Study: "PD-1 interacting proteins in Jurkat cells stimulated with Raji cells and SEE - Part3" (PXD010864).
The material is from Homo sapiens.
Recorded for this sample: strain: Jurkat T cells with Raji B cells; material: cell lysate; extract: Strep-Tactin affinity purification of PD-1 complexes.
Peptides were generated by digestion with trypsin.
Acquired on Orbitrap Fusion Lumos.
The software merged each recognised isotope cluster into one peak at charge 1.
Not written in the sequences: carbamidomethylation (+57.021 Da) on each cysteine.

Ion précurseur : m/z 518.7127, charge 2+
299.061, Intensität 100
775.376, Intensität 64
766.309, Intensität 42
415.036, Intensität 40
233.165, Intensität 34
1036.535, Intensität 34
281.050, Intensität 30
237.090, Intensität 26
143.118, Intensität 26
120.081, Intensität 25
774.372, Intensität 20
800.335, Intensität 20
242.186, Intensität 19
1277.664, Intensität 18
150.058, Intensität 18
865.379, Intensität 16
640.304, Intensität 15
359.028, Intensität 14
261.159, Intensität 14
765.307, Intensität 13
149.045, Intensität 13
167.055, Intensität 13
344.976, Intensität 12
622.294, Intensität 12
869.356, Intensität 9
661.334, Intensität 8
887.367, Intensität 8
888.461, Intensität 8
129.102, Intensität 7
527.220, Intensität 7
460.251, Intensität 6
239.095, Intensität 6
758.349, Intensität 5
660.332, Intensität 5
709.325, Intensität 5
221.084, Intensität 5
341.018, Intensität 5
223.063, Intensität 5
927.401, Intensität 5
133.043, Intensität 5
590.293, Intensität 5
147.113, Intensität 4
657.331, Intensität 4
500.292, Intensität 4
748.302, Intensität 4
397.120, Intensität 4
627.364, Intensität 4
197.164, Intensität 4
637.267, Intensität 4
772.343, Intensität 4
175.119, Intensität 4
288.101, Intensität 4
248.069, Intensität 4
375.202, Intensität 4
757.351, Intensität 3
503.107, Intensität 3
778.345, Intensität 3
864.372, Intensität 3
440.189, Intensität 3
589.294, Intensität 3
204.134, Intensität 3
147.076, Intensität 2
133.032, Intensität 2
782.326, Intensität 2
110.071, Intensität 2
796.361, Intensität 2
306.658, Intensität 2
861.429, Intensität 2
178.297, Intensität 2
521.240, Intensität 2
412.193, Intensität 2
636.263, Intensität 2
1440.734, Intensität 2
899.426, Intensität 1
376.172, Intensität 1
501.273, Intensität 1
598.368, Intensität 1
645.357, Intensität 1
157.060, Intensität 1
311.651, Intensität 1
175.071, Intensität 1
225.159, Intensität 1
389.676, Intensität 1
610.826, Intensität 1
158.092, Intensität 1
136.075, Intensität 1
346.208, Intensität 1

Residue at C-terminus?
That is methionine (M).

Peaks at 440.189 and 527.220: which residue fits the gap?
A gap of 87.031 fits serine (S), residue mass 87.032.

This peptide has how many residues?
It has 9 residues.

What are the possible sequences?
SSQHSLCSM (prob. 99%)

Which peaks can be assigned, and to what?
110.071  immonium H
133.043  immonium C(cam)
147.076  a2
150.058  y1
157.060  b2-18
175.071  b2
237.090  y2
311.651  b6-18^2+
397.120  y3
412.193  a4
440.189  b4
527.220  b5
622.294  b6-18
640.304  b6
772.343  a7
782.326  b7-18
800.335  b7
869.356  b8-18
887.367  b8